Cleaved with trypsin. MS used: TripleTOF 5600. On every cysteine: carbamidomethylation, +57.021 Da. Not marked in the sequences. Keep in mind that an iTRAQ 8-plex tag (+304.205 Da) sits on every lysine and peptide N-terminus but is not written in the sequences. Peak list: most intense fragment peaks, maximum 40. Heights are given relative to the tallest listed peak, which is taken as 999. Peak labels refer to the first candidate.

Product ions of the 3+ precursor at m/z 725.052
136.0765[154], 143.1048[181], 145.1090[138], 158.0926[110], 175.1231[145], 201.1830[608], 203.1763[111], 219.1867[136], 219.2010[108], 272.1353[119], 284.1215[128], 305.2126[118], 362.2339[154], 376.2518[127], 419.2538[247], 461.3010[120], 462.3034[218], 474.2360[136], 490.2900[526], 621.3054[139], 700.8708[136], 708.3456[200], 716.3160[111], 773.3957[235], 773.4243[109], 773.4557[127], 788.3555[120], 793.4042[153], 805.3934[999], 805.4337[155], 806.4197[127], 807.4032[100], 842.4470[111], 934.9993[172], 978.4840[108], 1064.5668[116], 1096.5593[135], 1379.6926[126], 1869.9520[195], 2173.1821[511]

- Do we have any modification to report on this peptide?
  Negative.

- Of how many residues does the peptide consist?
  Number of residues: 17.

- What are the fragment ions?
  y6 at 474.2360 | y7 at 621.3054 | y8 at 708.3456 | y9 at 805.3934 | y11++ at 700.8708 | y14++ at 842.4470 | b1 at 362.2339 | b2 at 419.2538 | b3 at 490.2900 | b6 at 773.3957 | y1-NH3 at 158.0926 | y3-NH3 at 272.1353 | y9-NH3 at 788.3555 | a3 at 462.3034 | int. PAD at 284.1215 | imm. Y at 136.0765 | intact tag at 305.2126

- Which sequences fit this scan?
  GGAPADYKPSFGGAGGR (prob. 0.99)